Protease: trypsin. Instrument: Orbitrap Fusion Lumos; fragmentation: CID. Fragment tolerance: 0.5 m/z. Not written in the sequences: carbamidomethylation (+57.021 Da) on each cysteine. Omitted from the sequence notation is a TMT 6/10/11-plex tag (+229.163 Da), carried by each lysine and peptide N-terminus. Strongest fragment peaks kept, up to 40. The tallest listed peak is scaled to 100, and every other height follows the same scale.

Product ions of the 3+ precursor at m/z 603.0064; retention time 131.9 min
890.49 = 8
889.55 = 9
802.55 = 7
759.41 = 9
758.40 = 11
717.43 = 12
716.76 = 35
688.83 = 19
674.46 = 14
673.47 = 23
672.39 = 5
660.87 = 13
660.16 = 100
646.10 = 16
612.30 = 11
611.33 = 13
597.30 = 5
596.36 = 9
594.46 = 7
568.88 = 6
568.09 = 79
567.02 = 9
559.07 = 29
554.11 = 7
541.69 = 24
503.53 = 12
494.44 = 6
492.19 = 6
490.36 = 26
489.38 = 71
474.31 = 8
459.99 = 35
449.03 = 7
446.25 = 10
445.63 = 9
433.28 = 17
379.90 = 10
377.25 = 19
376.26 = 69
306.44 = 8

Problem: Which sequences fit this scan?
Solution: MIHFCSEALLK - very high

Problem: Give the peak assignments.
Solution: 376.26: y1 | 489.38: y2 | 673.47: y4 | 802.55: y5 | 889.55: y6 | 474.31: b2 | 611.33: b3 | 306.44: b3^2 | 758.40: b4 | 379.90: b4^2 | 459.99: b5^2 | 503.53: b6^2 | 568.09: b7^2 | 660.16: b9^2 | 716.76: b10^2 | 494.44: b6-H2O^2 | 446.25: a2 | 445.63: y6^2 or y9^3 | 377.25: y1 M+1 | 490.36: y2 M+1

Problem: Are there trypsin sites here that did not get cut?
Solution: No.

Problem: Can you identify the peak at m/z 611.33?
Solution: Ion b3 is the peak at m/z 611.33: the first 3 residues (MIH), charge 1+.

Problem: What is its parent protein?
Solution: E3 ubiquitin-protein ligase HECTD1 (HECTD1, Q9ULT8), residues 551 to 561.

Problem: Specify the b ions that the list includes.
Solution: b2, b3, b4, b5, b6, b7, b9 and b10.